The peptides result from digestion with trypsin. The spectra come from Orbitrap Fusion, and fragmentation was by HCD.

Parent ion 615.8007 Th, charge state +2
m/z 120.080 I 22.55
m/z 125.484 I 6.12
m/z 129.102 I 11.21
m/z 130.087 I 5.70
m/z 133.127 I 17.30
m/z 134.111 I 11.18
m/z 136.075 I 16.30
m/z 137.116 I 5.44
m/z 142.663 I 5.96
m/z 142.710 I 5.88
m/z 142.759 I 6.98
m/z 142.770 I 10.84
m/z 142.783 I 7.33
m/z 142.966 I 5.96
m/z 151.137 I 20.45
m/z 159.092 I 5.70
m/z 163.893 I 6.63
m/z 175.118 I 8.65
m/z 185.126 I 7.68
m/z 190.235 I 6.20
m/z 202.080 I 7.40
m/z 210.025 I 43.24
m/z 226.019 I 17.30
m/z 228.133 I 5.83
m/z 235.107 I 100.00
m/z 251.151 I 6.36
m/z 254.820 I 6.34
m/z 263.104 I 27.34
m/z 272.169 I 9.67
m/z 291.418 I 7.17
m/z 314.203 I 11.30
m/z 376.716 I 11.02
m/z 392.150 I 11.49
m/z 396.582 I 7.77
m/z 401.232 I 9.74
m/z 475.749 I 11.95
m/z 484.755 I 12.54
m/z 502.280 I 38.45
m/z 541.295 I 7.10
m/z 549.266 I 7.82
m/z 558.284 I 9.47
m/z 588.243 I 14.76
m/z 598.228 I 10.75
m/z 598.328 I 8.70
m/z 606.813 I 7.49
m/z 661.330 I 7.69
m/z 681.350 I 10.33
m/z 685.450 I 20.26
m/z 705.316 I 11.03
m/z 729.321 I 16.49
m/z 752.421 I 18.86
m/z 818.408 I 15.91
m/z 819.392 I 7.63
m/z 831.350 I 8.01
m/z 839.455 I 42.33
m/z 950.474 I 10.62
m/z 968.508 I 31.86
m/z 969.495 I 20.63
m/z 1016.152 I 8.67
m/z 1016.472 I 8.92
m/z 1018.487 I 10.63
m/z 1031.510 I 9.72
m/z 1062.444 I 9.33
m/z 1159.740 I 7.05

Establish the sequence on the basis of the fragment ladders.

Precursor m/z 615.8007, charge 2+, neutral mass 1229.587 Da.

y series (read from the C-terminus; start 19.018, water plus a proton):
y1 151.137: +132.119 = K(+4.03)
y2 314.203: +163.066 = Y
y3 401.232: +87.029 = S
y4 502.280: +101.048 = T
y6 752.421: +250.141 = perhaps H + L/I (order unknown)
y7 839.455: +87.034 = S
y8 968.508: +129.053 = E
The gap from the last y ion to the whole peptide (MH+) is 262.09, which corresponds to perhaps D + F, or M + M (order unknown)

From the N-terminus, the b series, with one proton (1.007) as its origin:
b2 263.104: +262.097 = perhaps D + F, or M + M (order unknown)
b3 392.150: +129.046 = E
b 729.321: +337.171 = a gap, not read here

Combined: [262.097]ES[250.141]TSYK(+4). These steps give only the mass of each gap.

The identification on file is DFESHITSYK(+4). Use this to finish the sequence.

262.097: DF, 262.095 by calculation
250.141: HI, 250.143 by calculation
The peptide's calculated mass is 1229.587 Da.

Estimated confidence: very high, 99%
Assigned peaks: 151.137 [y1 +K(+4)]; 314.203 [y2 +Y]; 401.232 [y3 +S]; 502.280 [y4 +T]; 752.421 [y6 +HI]; 376.716 [y6^2]; 839.455 [y7 +S]; 968.508 [y8 +E]; 484.755 [y8^2]; 558.284 [y9^2 +F]; 263.104 [b2 +DF]; 392.150 [b3 +E]; 729.321 [b6 +SHI]; 133.127 [y1-H2O]; 134.111 [y1-NH3]; 598.328 [y5-NH3]; 950.474 [y8-H2O]; 475.749 [y8-H2O^2]; 598.228 [b5-H2O]; 1062.444 [b9-H2O]; 235.107 [a2]; 251.151 [int HI]; 120.080 [Imm-F]; 136.075 [Imm-Y]